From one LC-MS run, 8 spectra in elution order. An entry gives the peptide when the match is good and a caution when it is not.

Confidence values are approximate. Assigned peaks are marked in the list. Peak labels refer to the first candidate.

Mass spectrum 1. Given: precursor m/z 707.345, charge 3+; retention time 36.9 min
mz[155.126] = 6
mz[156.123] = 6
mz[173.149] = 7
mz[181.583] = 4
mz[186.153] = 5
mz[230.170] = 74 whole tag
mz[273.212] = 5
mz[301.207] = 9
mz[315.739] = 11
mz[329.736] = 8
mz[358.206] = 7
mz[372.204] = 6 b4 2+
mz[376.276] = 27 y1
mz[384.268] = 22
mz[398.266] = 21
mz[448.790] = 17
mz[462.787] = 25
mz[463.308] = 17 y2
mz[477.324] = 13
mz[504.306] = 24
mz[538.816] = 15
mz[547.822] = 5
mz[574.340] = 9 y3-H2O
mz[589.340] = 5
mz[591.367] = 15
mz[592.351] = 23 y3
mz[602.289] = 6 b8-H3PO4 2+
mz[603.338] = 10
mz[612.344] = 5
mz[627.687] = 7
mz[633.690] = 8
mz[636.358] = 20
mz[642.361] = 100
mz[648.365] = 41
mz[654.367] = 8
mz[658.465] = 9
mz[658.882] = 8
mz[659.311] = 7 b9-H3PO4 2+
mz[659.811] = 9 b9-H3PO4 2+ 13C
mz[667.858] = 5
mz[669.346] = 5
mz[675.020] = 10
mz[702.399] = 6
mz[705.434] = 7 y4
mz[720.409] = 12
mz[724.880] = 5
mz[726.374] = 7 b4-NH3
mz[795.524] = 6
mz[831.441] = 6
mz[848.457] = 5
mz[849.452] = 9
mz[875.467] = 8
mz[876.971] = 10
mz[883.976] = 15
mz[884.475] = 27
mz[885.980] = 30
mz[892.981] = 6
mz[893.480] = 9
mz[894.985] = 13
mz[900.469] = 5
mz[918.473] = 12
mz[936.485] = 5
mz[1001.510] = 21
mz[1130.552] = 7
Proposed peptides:
- [TMT6plex]-RNNEYNS[Phospho]NNIESK[TMT6plex]	85%
- none of these	15%
Intensity explained: 22%
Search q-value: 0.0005
Taxon: Plasmodium falciparum

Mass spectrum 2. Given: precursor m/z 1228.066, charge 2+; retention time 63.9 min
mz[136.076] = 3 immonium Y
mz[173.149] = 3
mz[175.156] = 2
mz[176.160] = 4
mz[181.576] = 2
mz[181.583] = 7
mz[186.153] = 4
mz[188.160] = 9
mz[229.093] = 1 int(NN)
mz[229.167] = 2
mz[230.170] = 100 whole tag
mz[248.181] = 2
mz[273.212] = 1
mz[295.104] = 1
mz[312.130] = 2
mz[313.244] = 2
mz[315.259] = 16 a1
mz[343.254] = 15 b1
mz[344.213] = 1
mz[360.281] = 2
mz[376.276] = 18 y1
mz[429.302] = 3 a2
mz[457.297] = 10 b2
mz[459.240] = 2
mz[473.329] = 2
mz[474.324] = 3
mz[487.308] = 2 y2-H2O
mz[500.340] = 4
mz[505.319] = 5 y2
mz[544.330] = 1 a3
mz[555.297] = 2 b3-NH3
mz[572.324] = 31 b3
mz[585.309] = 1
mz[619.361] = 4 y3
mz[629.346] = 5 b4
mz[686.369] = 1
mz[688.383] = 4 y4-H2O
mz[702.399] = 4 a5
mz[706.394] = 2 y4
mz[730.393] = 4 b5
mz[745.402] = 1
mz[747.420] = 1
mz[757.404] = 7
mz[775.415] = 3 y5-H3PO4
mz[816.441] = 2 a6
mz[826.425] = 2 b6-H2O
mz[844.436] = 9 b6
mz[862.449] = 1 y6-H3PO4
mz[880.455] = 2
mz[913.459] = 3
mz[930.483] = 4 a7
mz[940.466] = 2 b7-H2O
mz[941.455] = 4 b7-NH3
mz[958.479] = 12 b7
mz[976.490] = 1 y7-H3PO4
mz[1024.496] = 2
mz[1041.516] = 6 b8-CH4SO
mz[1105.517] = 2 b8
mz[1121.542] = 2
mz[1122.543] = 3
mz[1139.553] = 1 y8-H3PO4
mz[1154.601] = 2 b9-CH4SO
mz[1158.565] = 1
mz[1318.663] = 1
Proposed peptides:
- [TMT6plex]-INDGTNNM[Oxidation]IYNSS[Phospho]SNEK[TMT6plex]	65%
- [TMT6plex]-INDGTNNM[Oxidation]IYNS[Phospho]SSNEK[TMT6plex]	20%
- [TMT6plex]-INDGTNNM[Oxidation]IYNSSS[Phospho]NEK[TMT6plex]	10%
Taxon: Plasmodium falciparum

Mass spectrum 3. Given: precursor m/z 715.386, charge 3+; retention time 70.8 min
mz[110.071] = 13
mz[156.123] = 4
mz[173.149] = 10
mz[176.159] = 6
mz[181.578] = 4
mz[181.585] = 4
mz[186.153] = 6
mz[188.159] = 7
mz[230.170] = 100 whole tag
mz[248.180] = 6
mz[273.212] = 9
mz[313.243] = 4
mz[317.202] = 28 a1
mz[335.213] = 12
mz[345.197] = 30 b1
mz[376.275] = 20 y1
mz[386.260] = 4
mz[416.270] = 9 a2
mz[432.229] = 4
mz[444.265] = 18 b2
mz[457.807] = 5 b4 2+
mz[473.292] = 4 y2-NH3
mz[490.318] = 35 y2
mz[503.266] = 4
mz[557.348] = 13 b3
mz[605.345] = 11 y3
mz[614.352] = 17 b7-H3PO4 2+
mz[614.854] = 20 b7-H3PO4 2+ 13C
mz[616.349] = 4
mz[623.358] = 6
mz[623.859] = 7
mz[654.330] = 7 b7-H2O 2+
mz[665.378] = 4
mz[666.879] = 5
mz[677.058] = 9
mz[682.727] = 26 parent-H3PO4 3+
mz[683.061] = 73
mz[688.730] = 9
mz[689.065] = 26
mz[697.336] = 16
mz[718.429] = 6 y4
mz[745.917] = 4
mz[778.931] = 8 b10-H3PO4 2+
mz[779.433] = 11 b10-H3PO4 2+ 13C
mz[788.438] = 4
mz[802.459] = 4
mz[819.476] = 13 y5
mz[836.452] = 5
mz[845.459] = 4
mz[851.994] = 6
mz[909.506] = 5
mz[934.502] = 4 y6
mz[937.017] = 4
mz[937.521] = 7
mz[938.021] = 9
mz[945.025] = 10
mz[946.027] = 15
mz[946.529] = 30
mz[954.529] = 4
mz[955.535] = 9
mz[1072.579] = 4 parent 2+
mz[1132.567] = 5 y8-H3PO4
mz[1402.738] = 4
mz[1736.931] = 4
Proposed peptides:
- [TMT6plex]-DVIK[TMT6plex]S[Phospho]EDTLDNK[TMT6plex]	99%
Intensity explained: 51%
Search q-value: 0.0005
Taxon: Plasmodium falciparum

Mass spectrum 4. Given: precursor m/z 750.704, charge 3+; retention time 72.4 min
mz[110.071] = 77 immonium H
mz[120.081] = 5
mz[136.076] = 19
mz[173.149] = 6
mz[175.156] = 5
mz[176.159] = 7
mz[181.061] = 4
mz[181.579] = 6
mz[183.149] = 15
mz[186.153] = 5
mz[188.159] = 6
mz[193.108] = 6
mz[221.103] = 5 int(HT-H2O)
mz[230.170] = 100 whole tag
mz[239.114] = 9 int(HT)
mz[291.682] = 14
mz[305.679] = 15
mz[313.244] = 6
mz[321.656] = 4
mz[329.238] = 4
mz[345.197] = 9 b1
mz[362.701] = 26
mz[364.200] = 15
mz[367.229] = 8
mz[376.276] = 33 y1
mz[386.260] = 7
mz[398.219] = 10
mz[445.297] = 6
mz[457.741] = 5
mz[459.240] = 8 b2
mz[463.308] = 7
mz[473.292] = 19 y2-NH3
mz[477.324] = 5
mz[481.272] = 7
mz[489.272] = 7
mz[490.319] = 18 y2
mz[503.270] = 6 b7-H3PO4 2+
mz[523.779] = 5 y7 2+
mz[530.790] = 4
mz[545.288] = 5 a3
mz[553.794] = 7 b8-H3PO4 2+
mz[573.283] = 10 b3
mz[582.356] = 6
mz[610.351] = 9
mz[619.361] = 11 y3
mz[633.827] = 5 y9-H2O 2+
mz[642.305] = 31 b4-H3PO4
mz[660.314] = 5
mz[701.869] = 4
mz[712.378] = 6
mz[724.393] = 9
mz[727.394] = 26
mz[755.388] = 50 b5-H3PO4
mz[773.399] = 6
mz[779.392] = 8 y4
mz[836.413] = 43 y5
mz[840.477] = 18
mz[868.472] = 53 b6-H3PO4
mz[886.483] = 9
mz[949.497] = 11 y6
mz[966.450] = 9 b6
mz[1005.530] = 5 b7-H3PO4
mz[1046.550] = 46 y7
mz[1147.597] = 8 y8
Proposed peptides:
- [TMT6plex]-DNNS[Phospho]LLHTPIGC[Carbamidomethyl]ENK[TMT6plex]	98%
Intensity explained: 64%
Taxon: Plasmodium falciparum

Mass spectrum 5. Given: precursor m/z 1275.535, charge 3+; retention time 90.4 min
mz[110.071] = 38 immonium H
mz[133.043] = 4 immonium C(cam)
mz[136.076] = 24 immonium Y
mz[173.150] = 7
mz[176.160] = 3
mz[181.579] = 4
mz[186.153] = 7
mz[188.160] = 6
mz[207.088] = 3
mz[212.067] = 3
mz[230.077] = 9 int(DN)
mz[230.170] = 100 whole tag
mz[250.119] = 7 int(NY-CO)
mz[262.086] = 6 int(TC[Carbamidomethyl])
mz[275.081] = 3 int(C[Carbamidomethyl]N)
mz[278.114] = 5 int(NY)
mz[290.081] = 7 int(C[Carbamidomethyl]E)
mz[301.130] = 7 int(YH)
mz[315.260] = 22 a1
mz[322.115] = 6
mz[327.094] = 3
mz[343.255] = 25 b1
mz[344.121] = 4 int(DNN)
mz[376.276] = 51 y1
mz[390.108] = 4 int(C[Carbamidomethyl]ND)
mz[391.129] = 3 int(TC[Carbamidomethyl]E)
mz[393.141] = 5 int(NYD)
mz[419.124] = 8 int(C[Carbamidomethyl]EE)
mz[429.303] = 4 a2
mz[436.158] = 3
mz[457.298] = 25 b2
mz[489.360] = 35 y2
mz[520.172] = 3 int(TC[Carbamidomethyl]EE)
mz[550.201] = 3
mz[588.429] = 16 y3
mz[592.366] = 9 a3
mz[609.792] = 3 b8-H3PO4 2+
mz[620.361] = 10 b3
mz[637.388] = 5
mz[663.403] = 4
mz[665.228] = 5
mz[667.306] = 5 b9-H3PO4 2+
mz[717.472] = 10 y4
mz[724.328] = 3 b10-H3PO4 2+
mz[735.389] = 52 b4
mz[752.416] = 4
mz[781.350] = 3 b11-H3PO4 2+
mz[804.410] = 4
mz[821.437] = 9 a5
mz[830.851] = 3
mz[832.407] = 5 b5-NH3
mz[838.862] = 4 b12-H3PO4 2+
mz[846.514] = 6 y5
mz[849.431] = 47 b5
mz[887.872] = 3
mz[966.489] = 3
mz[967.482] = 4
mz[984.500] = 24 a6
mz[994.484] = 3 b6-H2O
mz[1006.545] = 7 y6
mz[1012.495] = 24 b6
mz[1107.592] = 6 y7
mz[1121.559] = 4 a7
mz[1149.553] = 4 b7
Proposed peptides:
- [TMT6plex]-INYDNYHS[Phospho]DNNDNYC[Carbamidomethyl]NDNYTC[Carbamidomethyl]EEVLK[TMT6plex]	99%
Intensity explained: 89%
Taxon: Plasmodium falciparum

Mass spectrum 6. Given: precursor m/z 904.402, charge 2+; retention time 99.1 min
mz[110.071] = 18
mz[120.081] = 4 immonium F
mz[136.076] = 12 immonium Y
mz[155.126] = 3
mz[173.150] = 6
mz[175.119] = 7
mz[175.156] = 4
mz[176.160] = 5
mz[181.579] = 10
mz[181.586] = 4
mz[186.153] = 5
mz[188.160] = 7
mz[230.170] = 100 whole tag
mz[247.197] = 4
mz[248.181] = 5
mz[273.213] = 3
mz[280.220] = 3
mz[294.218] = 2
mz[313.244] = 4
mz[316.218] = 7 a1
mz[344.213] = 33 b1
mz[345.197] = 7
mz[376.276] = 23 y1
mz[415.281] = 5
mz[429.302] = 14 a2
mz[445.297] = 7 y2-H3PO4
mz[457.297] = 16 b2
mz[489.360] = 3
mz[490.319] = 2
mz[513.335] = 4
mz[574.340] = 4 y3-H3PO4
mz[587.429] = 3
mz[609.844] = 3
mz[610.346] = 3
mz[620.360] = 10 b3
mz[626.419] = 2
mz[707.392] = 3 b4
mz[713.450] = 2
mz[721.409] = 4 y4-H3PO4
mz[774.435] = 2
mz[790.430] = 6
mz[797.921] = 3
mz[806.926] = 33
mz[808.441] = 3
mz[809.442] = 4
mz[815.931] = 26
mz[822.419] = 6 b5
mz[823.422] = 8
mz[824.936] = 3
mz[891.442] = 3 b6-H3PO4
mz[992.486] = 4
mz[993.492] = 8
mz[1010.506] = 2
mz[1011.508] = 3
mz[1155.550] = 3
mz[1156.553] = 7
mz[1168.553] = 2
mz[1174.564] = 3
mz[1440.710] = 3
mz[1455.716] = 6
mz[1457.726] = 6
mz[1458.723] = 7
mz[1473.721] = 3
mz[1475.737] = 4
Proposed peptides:
- [TMT6plex]-NIYSDS[Phospho]FES[Phospho]K[TMT6plex]	95%
Intensity explained: 47%
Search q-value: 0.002
Taxon: Plasmodium falciparum

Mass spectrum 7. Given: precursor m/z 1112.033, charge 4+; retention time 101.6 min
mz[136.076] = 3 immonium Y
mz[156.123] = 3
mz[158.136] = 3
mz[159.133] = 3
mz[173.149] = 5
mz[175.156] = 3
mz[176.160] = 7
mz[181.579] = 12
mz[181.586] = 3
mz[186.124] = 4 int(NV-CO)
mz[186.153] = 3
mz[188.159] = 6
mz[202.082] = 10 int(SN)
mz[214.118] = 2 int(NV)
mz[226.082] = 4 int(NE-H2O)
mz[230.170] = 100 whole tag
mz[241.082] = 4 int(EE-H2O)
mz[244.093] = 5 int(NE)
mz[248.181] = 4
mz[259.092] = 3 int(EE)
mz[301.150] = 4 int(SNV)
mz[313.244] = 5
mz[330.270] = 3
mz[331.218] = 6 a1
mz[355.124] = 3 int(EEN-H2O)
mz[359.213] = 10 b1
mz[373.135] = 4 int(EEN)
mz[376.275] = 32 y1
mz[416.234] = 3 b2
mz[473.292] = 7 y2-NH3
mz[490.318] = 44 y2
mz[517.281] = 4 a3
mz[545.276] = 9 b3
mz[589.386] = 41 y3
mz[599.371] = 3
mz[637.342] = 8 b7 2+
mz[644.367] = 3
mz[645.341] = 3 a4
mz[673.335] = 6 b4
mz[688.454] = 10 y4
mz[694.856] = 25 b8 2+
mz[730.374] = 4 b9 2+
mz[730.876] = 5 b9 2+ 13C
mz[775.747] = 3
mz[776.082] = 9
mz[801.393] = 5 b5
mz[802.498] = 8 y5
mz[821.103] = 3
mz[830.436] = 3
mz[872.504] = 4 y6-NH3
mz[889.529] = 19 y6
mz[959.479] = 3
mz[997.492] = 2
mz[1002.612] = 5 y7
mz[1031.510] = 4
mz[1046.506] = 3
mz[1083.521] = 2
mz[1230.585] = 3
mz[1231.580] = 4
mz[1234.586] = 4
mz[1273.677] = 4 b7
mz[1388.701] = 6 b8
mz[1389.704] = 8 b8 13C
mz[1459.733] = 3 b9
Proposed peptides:
- [TMT6plex]-EGEQQK[TMT6plex]DDAIK[TMT6plex]S[Phospho]NET[Phospho]YEEENEEISNVVNK[TMT6plex]	40%
- [TMT6plex]-EGEQQK[TMT6plex]DDAIK[TMT6plex]S[Phospho]NETY[Phospho]EEENEEISNVVNK[TMT6plex]	35%
- [TMT6plex]-EGEQQK[TMT6plex]DDAIK[TMT6plex]SNET[Phospho]Y[Phospho]EEENEEISNVVNK[TMT6plex]	20%
Taxon: Plasmodium falciparum

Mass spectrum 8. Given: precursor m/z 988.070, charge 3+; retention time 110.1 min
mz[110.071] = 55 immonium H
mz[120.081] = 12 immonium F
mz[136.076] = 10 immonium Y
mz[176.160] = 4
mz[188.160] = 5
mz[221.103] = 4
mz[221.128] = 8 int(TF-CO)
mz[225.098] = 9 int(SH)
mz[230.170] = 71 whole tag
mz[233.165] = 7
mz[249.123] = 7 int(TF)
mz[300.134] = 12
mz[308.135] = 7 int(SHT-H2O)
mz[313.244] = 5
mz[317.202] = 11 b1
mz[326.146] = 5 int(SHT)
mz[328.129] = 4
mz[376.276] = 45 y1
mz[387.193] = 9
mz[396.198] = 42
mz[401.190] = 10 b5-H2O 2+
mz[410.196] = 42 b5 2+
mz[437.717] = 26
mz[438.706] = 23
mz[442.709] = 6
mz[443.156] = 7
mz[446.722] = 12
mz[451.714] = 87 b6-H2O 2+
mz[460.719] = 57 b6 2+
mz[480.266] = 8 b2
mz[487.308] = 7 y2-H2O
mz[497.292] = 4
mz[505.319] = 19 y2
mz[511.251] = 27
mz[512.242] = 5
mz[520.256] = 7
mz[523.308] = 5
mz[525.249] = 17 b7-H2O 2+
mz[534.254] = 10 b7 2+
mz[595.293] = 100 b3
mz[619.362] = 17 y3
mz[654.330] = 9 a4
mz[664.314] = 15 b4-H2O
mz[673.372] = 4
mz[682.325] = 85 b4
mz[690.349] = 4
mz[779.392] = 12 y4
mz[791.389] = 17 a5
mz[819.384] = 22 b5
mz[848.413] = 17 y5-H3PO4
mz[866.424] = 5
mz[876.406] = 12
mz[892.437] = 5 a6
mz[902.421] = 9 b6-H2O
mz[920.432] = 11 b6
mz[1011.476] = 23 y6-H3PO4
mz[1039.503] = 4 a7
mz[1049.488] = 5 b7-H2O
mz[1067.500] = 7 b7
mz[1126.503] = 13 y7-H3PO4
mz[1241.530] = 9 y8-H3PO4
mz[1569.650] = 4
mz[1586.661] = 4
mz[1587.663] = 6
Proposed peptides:
- [TMT6plex]-SYDSHTFIES[Phospho]FDDYS[Phospho]C[Carbamidomethyl]NEK[TMT6plex]	98%
Intensity explained: 78%
Taxon: Plasmodium falciparum

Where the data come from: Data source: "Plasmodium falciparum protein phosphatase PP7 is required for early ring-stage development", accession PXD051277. The sample originates from Plasmodium falciparum 3D7. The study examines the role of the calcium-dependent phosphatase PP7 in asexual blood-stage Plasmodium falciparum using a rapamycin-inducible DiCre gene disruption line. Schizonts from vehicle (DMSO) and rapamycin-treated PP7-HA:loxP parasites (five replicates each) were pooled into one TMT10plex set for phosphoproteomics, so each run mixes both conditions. The sample: strain: 3D7 DiCre PP7-HA:loxP; material: schizonts (saponin-lysed parasite pellet); medium: RPMI 1640 with Albumax II in human erythrocytes; extract: SMOAC phosphopeptide enrichment, basic reversed-phase fractionation; tmt channels: vehicle (DMSO) vs rapamycin-induced PP7 disruption, 5 each; fraction: fraction 4. Digest: trypsin. Fragment spectra were generated by HCD and measured on Orbitrap Eclipse.